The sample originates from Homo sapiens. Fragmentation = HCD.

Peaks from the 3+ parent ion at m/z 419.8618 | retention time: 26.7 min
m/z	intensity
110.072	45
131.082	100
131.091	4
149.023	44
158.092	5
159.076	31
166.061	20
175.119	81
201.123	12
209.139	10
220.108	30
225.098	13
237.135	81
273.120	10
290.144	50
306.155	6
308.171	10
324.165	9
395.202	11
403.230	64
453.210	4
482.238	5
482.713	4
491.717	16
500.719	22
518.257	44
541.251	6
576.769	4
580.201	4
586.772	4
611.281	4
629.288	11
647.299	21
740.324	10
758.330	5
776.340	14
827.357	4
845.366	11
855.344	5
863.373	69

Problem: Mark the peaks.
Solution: {"110.072": "immonium H", "131.082": "a2", "158.092": "y1-17", "159.076": "b2", "175.119": "y1", "209.139": "internal VH-28", "225.098": "internal HS", "237.135": "internal VH", "273.120": "y2-17", "290.144": "y2", "306.155": "internal VHS-18", "308.171": "internal AVH", "324.165": "internal VHS", "395.202": "b4", "403.230": "y3", "453.210": "internal VHSE", "482.238": "b5", "491.717": "y8-18^2+", "500.719": "y8^2+", "518.257": "y4", "541.251": "y9-18^2+", "576.769": "y10-18^2+", "611.281": "b6", "629.288": "y5-18", "647.299": "y5", "740.324": "b7", "758.330": "y6-18", "776.340": "y6", "827.357": "a8", "845.366": "y7-18", "855.344": "b8", "863.373": "y7"}

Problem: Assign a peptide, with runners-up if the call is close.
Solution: {"SAVHSEEDIDR": "secure"}